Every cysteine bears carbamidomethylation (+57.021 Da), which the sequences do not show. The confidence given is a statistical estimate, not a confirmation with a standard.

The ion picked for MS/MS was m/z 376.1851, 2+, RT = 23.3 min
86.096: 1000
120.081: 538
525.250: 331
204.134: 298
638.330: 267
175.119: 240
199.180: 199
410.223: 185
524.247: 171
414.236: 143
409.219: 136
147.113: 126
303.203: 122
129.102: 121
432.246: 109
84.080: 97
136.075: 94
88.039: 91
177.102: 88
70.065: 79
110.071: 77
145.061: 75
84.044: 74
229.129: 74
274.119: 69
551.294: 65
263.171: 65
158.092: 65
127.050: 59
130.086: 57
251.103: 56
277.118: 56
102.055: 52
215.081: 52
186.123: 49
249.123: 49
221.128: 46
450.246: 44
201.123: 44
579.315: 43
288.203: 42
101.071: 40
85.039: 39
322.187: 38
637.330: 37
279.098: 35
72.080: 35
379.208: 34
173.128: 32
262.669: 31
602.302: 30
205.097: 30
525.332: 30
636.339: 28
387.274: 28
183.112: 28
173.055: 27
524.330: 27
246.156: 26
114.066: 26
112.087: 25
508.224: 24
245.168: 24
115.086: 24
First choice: DGFEVGK (confidence 99%)
Explained intensity: 33% | Bond coverage: 6 of 6 | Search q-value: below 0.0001 | Source protein: Pyruvate dehydrogenase complex subunit PDH-E3I (PDHE3I, S8GG49) | Species: Toxoplasma gondii | Neutral mass: 750.356 Da
Fragment ions: 72.08 (imm. V), 84.04 (imm. E-18), 84.08 (imm. K-17), 88.04 (a1), 102.06 (imm. E), 120.08 (imm. F), 129.10 (y1-18), 130.09 (y1-17), 145.06 (a2), 147.11 (y1), 173.06 (b2), 186.12 (y2-18), 204.13 (y2), 303.20 (y3), 414.24 (y4-18), 432.25 (y4), 579.32 (y5), 636.34 (y6)
Further peaks fit a co-eluting peptide: ISTAFGR (2+), giving 175.12 (y1), 201.12 (b2), 379.21 (y3), 450.25 (y4), 551.29 (y5), 638.33 (y6)

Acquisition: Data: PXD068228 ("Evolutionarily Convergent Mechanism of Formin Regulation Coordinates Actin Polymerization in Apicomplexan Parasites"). The biological material was derived from Toxoplasma gondii ME49. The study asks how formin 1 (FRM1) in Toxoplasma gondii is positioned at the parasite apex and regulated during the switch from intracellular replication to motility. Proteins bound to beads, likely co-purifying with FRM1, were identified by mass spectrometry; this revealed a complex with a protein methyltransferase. Sample details: strain: ME49; extract: in-gel tryptic digest. For digestion, trypsin was used. The experiment used Orbitrap Eclipse as its mass spectrometer.